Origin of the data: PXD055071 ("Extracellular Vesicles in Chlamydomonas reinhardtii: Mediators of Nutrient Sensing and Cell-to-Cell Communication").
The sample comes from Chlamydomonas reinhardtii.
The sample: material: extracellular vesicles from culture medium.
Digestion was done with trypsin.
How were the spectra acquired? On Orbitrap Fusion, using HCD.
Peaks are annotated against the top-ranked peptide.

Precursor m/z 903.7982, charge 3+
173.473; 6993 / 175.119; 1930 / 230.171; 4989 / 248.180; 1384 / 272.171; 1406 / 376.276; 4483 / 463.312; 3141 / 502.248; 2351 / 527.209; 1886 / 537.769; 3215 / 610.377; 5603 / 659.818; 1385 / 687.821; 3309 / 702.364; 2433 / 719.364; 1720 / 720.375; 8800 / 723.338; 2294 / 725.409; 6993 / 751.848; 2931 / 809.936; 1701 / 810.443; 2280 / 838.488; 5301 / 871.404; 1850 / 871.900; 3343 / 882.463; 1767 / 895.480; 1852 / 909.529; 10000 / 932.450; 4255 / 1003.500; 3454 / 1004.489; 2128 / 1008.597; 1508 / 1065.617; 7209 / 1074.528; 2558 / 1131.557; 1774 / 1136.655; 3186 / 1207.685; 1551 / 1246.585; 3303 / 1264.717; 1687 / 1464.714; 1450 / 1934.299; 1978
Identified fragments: y1 at 376.276, y2 at 463.312, y3 at 610.377, y4 at 725.409, y5 at 838.488, y6 at 909.529, y7 at 1008.597, y8 at 1065.617, y9 at 1136.655, y10 at 1207.685, y11 at 1264.717, b6 at 720.375, b8 at 932.450, b9 at 1003.500, b10 at 1074.528, b11 at 1131.557, b12 at 1246.585, b6-H2O at 702.364, internal-PDAAGD at 527.209, cleaved tag at 230.171
Top candidate: [TMT6plex]-AGSSSTPDAAGDAGAGAAGVAIDFSK[TMT6plex]
Conf.: confident
Modifications: a TMT 6/10/11-plex tag on the N-terminus and a TMT 6/10/11-plex tag on K26 | Precursor mass error: +2.5 ppm | Intensity explained: 64% | Bond coverage: 17 of 25 | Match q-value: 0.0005 | Protein: SAP domain-containing protein (CHLRE_15g635650v5, A0A0M5MUP5) | Protein's organism: Chlamydomonas reinhardtii | Precursor neutral mass: 2708.373 Da | Order taken from the database: A1-T6, P7-D8, A13-A15